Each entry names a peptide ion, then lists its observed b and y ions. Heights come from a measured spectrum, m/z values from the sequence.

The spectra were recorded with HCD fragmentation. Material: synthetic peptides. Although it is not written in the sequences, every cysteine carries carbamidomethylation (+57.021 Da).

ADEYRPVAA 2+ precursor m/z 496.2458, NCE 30
161.09 65 y2+
187.07 86 b2+
260.16 4 y3+
316.11 21 b3+
357.21 13 y4+
366.67 19 b6++
416.20 12 b7++
451.72 12 b8++
513.31 37 y5+
635.28 34 b5+
676.38 87 y6+
805.42 100 y7+
831.40 77 b7+
902.44 29 b8+
920.45 31 y8+

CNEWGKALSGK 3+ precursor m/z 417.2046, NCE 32
147.11 40 y1+
202.63 2 y4++
204.13 46 y2+
238.15 1 y5++
275.08 23 b2+
291.17 100 y3+
302.19 7 y6++
330.71 35 y7++
404.12 25 b3+
404.25 42 y4+
423.68 2 b7++
423.75 23 y8++
475.29 79 y5+
488.27 9 y9++
545.29 11 y10++
590.20 2 b4+
603.38 9 y6+
647.22 7 b5+
660.40 40 y7+
846.48 12 y8+

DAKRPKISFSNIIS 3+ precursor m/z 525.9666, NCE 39
106.05 17 y1+
187.07 4 b2+
219.13 15 y2+
315.17 2 b3+
405.25 3 b7++
448.77 5 b8++
471.27 12 b4+
504.79 2 y9++
522.30 15 b9++
565.82 24 b10++
622.84 100 b11++
679.38 22 b12++
696.42 6 b6+
809.50 11 b7+
880.48 1 y8+
896.53 5 b8+
1043.60 4 b9+
1130.63 2 b10+
1244.67 4 b11+

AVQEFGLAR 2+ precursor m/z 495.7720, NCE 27
171.11 49 b2+
175.12 9 y1+
246.16 31 y2+
282.17 19 y5++
299.17 25 b3+
359.24 10 y3+
410.72 31 y7++
416.26 62 y4+
428.21 14 b4+
460.25 6 y8++
563.33 77 y5+
575.28 2 b5+
692.37 91 y6+
820.43 100 y7+

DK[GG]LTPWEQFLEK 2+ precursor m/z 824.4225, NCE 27
147.11 4 y1+
276.16 4 y2+
358.17 17 b2+
389.24 5 y3+
428.22 3 b6++
471.26 28 b3+
536.31 5 y4+
572.30 31 b4+
664.37 5 y5+
766.91 5 y11++
793.41 6 y6+
979.49 4 y7+
1076.54 100 y8+
1177.59 43 y9+
1290.67 31 y10+

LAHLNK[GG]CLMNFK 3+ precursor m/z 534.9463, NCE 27
147.11 31 y1+
185.13 33 b2+
294.18 22 y2+
322.19 36 b3+
396.23 29 b6++
408.22 41 y3+
435.27 9 b4+
476.25 33 b7++
527.76 18 y7++
532.79 27 b8++
539.26 100 y4+
549.31 23 b5+
584.78 16 y8++
598.31 9 b9++
641.33 28 y9++
652.35 98 y5+
655.33 9 b10++
709.86 73 y10++
745.37 90 y11++
791.45 12 b6+
812.38 63 y6+

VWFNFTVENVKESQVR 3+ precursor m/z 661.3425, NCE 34
175.12 35 y1+
274.19 9 y2+
286.15 100 b2+
373.71 4 y6++
402.25 7 y3+
423.25 4 y7++
433.22 6 b3+
480.27 15 y8++
489.28 47 y4+
544.79 21 y9++
547.27 2 b4+
594.32 21 y10++
618.32 58 y5+
644.85 48 y11++
718.38 44 y12++
746.42 83 y6+
775.40 41 y13++
845.48 28 y7+
848.94 46 y14++
854.92 10 b14++
941.98 3 y15++
959.53 52 y8+
1088.57 85 y9+
1187.64 41 y10+
1288.69 35 y11+
1435.75 9 y12+
1549.80 3 y13+

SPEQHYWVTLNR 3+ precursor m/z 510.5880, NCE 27
175.12 4 y1+
185.09 13 b2+
252.15 7 y4++
289.16 10 y2+
301.68 2 y5++
314.13 2 b3+
371.66 2 b6++
394.72 2 y6++
402.25 22 y3+
442.19 2 b4+
464.70 23 b7++
476.26 2 y7++
503.29 100 y4+
514.24 9 b8++
544.79 15 y8++
564.76 2 b9++
579.25 18 b5+
602.36 69 y5+
608.81 7 y9++
673.34 35 y10++
721.86 27 y11++
742.32 18 b6+
788.44 35 y6+
928.39 15 b7+
951.50 12 y7+
1027.46 2 b8+
1088.56 2 y8+

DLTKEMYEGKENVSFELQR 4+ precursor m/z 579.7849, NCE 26
175.12 16 y1+
208.63 3 y3++
229.12 19 b2+
303.18 23 y2+
330.17 3 b3+
346.69 23 y5++
390.21 10 y6++
416.26 65 y3+
542.26 13 b14+++
545.30 87 y4+
587.30 13 b5+
653.84 16 y11++
662.99 3 y16+++
692.37 100 y5+
696.67 58 y17+++
718.34 39 b6+
719.83 65 b12++
769.36 29 b13++
779.40 39 y6+
799.89 10 y13++
812.88 19 b14++
881.41 13 b7+
886.41 6 b15++
929.94 6 y15++
950.94 6 b16++
1010.45 6 b8+

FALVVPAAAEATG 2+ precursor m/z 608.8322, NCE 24
177.09 48 y2+
219.11 29 b2+
248.12 15 y3+
332.20 54 b3+
377.17 6 y4+
431.27 75 b4+
448.20 8 y5+
530.33 47 b5+
687.33 100 y8+
769.46 8 b8+
786.40 24 y9+
840.50 10 b9+
969.54 18 b10+
1040.58 22 b11+

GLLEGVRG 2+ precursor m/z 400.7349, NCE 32
171.11 21 b2+
232.14 3 y2+
284.20 4 b3+
315.68 2 y6++
331.21 4 y3+
388.23 82 y4+
517.27 100 y5+
630.36 84 y6+